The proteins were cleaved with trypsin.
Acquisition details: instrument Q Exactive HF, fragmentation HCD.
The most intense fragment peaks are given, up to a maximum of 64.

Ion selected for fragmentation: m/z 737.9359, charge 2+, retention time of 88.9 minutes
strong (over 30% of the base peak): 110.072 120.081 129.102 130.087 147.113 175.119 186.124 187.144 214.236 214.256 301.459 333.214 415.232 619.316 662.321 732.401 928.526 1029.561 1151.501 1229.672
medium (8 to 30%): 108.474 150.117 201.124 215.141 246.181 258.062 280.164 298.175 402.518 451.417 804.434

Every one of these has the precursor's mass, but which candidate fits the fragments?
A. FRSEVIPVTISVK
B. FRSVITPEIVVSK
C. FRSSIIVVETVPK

A, FRSEVIPVTISVK.

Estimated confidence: confident, 99%
Fragment assignments: 120.081 imm F, 129.102 y1-H2O, 130.087 y1-NH3, 147.113 y1, 201.124 internal-VT, 246.181 y2, 280.164 internal-PVT-H2O, 298.175 internal-PVT, 333.214 y3, 415.232 b7²⁺, 619.316 b5, 732.401 b6, 928.526 b8, 1029.561 b9, 1229.672 b11